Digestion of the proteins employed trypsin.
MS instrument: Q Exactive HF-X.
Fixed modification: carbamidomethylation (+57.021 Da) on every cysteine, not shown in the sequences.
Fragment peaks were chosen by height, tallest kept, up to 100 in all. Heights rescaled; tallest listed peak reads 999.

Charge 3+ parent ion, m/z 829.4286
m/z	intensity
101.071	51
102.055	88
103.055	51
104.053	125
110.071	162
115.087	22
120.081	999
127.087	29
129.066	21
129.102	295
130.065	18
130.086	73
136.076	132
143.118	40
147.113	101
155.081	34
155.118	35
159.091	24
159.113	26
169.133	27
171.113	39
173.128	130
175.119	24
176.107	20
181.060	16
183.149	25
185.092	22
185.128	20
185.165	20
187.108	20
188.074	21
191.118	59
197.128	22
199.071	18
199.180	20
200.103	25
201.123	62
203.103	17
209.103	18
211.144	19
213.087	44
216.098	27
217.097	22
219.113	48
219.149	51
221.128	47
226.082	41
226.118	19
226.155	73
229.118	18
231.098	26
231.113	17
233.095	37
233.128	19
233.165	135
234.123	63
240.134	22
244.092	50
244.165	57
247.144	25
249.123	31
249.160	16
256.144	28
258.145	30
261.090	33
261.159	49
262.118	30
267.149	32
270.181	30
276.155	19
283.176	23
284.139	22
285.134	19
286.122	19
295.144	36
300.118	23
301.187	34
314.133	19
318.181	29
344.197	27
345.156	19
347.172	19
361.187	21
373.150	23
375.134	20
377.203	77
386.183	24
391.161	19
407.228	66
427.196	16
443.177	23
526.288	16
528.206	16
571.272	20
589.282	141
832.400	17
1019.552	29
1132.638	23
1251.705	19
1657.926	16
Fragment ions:
147.113  y1
407.228  y3
1019.552  y8
1132.638  y9
1657.926  y14
286.122  b3
129.102  y1-H2O
130.086  y1-NH3
101.071  imm(Q)
102.055  imm(E)
104.053  imm(M)
136.076  imm(Y)
159.091  imm(W)
Peptide matches:
  MGPWEDIPSDLLLLQQKDPYK 85%
Mods: none
Theoretical neutral mass: 2485.2563 Da
Mass error: +3.1 ppm
Measured neutral mass: 2485.264 Da